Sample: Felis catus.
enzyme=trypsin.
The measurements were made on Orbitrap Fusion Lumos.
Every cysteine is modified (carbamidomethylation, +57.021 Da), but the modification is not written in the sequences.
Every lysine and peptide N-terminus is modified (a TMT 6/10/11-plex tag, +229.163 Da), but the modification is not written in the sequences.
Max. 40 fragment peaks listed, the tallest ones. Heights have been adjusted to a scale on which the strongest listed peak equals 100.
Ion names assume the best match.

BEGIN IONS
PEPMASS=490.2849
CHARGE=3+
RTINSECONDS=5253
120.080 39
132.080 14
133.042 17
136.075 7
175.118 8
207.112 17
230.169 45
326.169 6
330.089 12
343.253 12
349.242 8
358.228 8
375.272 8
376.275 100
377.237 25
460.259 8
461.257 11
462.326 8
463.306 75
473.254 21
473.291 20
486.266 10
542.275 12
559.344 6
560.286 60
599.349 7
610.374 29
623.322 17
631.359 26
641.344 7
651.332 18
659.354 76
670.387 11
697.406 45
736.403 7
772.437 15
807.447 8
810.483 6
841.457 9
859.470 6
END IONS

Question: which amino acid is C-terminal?
K (lysine).

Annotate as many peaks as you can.
376.275 y1, 463.306 y2, 610.374 y3, 697.406 y4, 810.483 y5, 358.228 b1, 473.254 b2, 560.286 b3, 659.354 b4, 772.437 b5, 859.470 b6, 542.275 b3-H2O, 641.344 b4-H2O, 841.457 b6-H2O, 631.359 a4, 120.080 F immonium, 230.169 intact tag

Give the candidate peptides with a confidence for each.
{"QDSVISFSK": "near certain"}

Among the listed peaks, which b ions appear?
b1, b2, b3, b4, b5 and b6.

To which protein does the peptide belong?
Choline/carnitine acyltransferase domain-containing protein (CRAT, A0ABI7XV32), residues 187 to 195.